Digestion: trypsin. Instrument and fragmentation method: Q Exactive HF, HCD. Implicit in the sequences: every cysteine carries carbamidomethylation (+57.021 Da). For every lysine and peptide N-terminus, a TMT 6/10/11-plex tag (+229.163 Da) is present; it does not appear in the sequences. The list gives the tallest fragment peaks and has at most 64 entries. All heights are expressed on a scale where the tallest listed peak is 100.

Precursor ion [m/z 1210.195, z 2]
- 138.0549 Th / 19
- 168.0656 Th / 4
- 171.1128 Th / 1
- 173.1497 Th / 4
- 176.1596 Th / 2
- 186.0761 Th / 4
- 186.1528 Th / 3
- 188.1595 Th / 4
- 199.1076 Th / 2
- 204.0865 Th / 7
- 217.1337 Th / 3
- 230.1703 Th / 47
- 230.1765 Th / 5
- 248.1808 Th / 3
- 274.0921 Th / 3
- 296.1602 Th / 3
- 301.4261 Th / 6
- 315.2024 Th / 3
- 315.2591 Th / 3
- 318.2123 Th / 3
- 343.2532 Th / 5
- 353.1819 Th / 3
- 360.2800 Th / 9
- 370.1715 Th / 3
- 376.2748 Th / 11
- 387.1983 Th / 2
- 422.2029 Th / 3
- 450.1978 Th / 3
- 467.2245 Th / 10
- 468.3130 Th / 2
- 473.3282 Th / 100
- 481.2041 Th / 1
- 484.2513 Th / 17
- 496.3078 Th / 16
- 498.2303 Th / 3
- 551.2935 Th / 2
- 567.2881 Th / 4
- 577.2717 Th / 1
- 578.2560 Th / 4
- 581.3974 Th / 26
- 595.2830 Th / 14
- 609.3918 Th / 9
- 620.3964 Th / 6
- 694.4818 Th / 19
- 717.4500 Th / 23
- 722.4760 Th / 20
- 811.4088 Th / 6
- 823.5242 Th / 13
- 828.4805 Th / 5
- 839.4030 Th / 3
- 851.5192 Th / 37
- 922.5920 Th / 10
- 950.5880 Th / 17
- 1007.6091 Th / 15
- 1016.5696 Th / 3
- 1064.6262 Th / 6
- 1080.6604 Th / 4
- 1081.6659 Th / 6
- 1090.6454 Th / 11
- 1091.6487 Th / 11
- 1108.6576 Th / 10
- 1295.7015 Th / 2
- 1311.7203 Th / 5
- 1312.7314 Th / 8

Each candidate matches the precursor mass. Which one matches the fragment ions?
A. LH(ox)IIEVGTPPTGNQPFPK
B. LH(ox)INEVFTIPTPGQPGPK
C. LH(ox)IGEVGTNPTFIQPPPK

LH(ox)IIEVGTPPTGNQPFPK (A).

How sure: fairly high
Labelled peaks: int. TP-CO at 171.1128, int. TP at 199.1076, whole tag at 230.1703, int. TPP at 296.1602, a1+ at 315.2591, b1+ at 343.2532, int. GTPP at 353.1819, int. PTGN at 370.1715, y1+ at 376.2748, int. PPTGN at 467.2245, a2+ at 468.3130, y2+ at 473.3282, b2+ at 496.3078, int. PTGNQ at 498.2303, a3+ at 581.3974, int. PPTGNQ at 595.2830, b3+ at 609.3918, y3+ at 620.3964, a4+ at 694.4818, y4+ at 717.4500, b4+ at 722.4760, a5+ at 823.5242, y5-NH3+ at 828.4805, b5+ at 851.5192, a6+ at 922.5920, b6+ at 950.5880, b7+ at 1007.6091, y7+ at 1016.5696, a8+ at 1080.6604, b8-H2O+ at 1090.6454, b8-H2O+ isotope at 1091.6487, b8+ at 1108.6576, y10+ at 1311.7203